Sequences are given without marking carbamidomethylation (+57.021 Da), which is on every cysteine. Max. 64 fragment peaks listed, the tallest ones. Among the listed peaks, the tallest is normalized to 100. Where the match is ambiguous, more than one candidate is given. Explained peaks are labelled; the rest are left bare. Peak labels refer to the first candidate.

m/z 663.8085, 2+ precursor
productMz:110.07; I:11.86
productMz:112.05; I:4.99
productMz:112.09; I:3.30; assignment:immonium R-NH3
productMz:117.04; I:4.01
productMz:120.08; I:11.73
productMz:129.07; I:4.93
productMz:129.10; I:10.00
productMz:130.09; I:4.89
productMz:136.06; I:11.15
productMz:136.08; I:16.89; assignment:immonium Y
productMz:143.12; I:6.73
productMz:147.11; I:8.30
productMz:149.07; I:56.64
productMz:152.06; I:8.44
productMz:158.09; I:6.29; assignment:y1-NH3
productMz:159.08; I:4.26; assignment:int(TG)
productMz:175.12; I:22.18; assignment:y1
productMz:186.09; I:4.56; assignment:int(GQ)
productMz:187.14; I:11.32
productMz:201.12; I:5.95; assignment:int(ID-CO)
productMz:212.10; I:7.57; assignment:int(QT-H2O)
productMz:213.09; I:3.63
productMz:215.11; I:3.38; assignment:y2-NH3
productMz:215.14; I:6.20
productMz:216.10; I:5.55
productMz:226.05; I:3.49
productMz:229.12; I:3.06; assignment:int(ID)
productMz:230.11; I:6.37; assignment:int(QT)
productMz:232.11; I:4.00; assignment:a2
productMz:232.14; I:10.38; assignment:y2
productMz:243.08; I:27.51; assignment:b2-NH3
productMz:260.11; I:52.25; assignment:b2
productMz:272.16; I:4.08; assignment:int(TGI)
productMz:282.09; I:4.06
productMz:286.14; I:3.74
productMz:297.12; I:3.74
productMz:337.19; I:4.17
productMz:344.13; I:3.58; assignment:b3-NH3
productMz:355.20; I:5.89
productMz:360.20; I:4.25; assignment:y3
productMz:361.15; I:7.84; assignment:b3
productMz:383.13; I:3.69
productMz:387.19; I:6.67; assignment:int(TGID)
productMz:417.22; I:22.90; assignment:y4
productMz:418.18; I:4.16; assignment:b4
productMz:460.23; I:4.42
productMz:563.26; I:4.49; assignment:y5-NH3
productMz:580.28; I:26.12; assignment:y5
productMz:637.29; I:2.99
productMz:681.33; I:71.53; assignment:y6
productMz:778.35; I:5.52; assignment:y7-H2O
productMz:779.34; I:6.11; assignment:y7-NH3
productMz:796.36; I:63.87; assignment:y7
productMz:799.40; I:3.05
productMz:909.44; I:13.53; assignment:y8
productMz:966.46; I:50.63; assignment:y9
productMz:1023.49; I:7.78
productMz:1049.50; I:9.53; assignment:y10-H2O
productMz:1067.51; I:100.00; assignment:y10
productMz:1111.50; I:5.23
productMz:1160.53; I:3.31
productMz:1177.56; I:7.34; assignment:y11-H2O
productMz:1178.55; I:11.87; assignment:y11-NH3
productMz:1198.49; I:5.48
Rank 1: MQTGIDTYGQGR
Conf.: 0.99
Mods: none
Elemental formula: C54H87N17O20S
Theoretical neutral mass: 1325.6034 Da
Mass error: -0.7 ppm
Explained intensity: 72%
Bonds covered: 10 of 11

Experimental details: Species listed for the study: Spodoptera frugiperda and Trichoplusia ni. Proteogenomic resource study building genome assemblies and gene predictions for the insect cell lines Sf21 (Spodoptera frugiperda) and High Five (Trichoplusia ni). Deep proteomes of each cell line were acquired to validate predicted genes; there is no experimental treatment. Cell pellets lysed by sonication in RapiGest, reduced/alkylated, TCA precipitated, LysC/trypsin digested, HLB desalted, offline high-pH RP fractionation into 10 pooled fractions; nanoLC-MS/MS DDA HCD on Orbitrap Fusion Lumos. Recorded for this sample: strain: Sf21; material: cells; extract: tryptic peptides, high pH reversed-phase prefractionated; method: MaxQuant Andromeda peak list, HCD FTMS. The digest was prepared with trypsin. Fragments with a clear isotope pattern were recalculated as singly charged ions.